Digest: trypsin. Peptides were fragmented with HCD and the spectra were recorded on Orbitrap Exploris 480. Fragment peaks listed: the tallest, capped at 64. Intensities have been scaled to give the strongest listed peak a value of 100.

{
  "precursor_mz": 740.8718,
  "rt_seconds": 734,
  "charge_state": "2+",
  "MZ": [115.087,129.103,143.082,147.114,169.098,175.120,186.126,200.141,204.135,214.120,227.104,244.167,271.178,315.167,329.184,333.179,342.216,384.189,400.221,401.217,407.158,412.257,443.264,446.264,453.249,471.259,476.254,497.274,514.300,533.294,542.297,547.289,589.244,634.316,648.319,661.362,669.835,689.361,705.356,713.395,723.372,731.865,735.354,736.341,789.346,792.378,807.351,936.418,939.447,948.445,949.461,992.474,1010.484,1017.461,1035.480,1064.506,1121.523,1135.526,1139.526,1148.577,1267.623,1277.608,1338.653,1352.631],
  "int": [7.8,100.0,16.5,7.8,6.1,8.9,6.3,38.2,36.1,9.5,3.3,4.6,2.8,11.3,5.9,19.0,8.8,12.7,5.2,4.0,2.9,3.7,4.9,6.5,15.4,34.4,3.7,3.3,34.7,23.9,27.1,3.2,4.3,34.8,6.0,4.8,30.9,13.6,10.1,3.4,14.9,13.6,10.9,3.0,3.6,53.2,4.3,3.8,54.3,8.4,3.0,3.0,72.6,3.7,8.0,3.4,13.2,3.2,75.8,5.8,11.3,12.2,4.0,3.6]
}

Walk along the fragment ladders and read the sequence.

The precursor ion (m/z 740.8718, charge 2+) has a neutral mass of 1479.729 Da.

Stepping through the y ions from the C-terminus, beginning from water plus a proton (19.018):
y1 147.114: +128.096 = K
y2 204.135: +57.021 = G
y3 333.179: +129.044 = E
y4 446.264: +113.085 = L/I
y5 533.294: +87.030 = S
y6 648.319: +115.025 = D
y7 735.354: +87.035 = S
y8 792.378: +57.024 = G
y9 939.447: +147.069 = F
y10 1010.484: +71.037 = A
y11 1139.526: +129.042 = E
y12 1267.623: +128.097 = K
y13 1338.653: +71.030 = A
Last y ion to whole peptide (MH+): 142.08 = possibly A + A

b series, reading in from the N-terminus, initial value a proton (1.007):
b2 143.082: +142.075 = possibly A + A
b3 214.120: +71.038 = A
b4 342.216: +128.096 = K
b5 471.259: +129.043 = E
b6 542.297: +71.038 = A
b7 689.361: +147.064 = F
b? 948.445: +259.084 = maybe M + Q; order not shown
b? 1035.480: +87.035 = S
b? 1277.608: +242.128 = maybe E + L/I, or K + N; order not shown
Last b ion to whole peptide (MH+, less water): 185.12 = maybe G + K; order not shown

The steps fix <142.075>AKEAFGSDSLEGK, where a mass stands for residues that they leave open. L = Leu or Ile.

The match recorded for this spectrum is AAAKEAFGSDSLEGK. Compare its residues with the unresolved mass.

142.075: AA, 142.074 by calculation
Calculated mass 1479.721 Da; observed 1479.729 Da.

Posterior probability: 99%
Ions assigned:
a2: 115.087
y1-H2O: 129.103
b2: 143.082
y1: 147.114
a3: 186.126
internal AK: 200.141
y2: 204.135
b3: 214.120
internal AAK: 271.178
y3-H2O: 315.167
internal AKE: 329.184
y3: 333.179
b4: 342.216
internal AAKE: 400.221
internal FGSD: 407.158
a5: 443.264
y4: 446.264
b5-H2O: 453.249
b5: 471.259
internal KEAF: 476.254
a6: 514.300
y5: 533.294
b6: 542.297
y12++: 634.316
y6: 648.319
y13++: 669.835
b7: 689.361
y14++: 705.356
parent-H2O++: 731.865
y7: 735.354
y8: 792.378
y9: 939.447
b10: 948.445
y10-H2O: 992.474
y10: 1010.484
b11-H2O: 1017.461
b11: 1035.480
y11-H2O: 1121.523
y11: 1139.526
y12: 1267.623
b13: 1277.608
y13: 1338.653